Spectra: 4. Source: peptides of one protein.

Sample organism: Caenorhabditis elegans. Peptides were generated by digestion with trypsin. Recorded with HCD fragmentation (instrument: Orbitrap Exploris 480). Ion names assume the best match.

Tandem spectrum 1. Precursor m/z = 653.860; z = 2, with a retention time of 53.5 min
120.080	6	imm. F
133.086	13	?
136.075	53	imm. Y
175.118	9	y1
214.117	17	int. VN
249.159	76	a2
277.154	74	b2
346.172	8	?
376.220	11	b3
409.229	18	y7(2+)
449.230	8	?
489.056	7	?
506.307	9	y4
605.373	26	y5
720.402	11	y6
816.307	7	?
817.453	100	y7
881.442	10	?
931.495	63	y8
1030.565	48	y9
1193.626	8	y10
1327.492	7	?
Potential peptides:
1. LYVNPDVFAIR | firm, 99%

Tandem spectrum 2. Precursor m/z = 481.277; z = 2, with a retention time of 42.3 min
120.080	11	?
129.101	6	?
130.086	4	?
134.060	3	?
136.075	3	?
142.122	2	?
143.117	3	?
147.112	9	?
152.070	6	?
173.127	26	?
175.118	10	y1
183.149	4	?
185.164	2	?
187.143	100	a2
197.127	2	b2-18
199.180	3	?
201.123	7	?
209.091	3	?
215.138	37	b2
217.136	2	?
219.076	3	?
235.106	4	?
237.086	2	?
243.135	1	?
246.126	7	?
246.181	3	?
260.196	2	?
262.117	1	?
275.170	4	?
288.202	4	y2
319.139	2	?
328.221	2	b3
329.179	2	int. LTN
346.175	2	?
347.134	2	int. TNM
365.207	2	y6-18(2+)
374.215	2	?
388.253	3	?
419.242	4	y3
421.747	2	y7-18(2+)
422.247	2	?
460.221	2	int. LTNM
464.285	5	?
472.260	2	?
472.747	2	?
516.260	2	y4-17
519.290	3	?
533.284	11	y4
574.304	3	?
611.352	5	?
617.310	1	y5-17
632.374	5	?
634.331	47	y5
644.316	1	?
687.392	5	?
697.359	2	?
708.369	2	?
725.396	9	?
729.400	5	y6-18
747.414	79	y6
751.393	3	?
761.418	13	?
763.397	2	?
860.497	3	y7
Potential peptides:
1. TLLTNMIR | firm, 99%

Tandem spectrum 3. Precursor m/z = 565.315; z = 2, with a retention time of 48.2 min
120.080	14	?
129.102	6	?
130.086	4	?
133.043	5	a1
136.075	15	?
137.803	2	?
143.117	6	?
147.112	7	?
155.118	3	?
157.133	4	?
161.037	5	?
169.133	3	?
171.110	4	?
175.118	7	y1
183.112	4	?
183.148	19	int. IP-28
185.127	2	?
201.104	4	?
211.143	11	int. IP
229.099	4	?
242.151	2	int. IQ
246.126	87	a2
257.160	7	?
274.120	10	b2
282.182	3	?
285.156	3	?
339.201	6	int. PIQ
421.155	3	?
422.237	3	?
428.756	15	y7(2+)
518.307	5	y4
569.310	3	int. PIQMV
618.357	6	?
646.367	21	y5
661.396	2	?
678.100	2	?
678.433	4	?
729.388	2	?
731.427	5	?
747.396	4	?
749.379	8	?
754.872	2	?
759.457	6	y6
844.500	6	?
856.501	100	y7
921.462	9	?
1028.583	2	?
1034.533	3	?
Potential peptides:
1. C[Carbamidomethyl]IPIQMVIR | firm, 99%

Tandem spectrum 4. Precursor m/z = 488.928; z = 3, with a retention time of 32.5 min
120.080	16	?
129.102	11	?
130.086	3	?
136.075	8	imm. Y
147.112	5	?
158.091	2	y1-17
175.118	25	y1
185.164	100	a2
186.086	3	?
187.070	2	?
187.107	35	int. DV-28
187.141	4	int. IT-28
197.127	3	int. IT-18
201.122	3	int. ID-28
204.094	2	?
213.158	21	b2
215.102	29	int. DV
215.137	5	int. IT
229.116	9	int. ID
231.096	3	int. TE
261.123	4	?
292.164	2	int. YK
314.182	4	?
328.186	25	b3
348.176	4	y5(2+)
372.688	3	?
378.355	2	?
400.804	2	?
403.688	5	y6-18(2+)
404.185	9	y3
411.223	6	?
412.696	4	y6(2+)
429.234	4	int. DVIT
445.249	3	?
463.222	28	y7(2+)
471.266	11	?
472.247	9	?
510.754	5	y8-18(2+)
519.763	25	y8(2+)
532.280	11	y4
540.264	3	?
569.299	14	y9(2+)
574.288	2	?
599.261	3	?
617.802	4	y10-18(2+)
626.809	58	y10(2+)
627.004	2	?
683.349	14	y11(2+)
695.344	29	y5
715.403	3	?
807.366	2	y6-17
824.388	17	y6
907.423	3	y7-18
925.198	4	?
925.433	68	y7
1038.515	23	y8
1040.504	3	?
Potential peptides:
1. VIDVITEYKNDR | firm, 99%

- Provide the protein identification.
  Dot/Icm T4SS effector (CELE_R05H10.3, G5EDL4).

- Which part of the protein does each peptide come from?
  CIPIQMVIR (57-65), LYVNPDVFAIR (108-118), TLLTNMIR (393-400), VIDVITEYKNDR (534-545).

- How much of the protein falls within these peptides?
  7%, that is 40 of 591 residues.